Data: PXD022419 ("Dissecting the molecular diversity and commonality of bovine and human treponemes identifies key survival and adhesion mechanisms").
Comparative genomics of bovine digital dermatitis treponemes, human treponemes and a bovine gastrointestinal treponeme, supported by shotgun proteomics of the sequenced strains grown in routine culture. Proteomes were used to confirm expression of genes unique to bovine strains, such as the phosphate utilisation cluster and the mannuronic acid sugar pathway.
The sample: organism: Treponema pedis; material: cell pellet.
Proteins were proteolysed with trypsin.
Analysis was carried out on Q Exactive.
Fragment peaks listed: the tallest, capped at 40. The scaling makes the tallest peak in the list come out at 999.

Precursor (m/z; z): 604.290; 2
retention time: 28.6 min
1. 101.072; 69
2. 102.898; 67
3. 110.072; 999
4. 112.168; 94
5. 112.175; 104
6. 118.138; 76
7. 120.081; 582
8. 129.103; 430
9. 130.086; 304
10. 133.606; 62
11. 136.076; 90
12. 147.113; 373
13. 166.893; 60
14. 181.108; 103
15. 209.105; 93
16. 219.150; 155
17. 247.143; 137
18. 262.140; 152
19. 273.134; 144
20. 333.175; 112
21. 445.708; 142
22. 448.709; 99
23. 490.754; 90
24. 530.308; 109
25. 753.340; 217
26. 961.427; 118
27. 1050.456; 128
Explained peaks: 110.072 (imm. H), 120.081 (imm. F), 129.103 (y1-H2O), 130.086 (y1-NH3), 136.076 (imm. Y), 147.113 (y1), 181.108 (int. AH-CO), 209.105 (int. AH), 219.150 (a2), 247.143 (b2), 262.140 (y2), 333.175 (y3), 445.708 (y8++), 753.340 (y7), 961.427 (y9)
Sequence: VFAHAEGYADK
Confidence: almost certain
Formula: C55H78N14O17
Bond coverage: 6 of 10
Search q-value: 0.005
Protein match: Chaperone protein ClpB (clpB, S6A8C1)
Residues: 90-100
Residues the ladder does not order: V1-F2, A5-Y8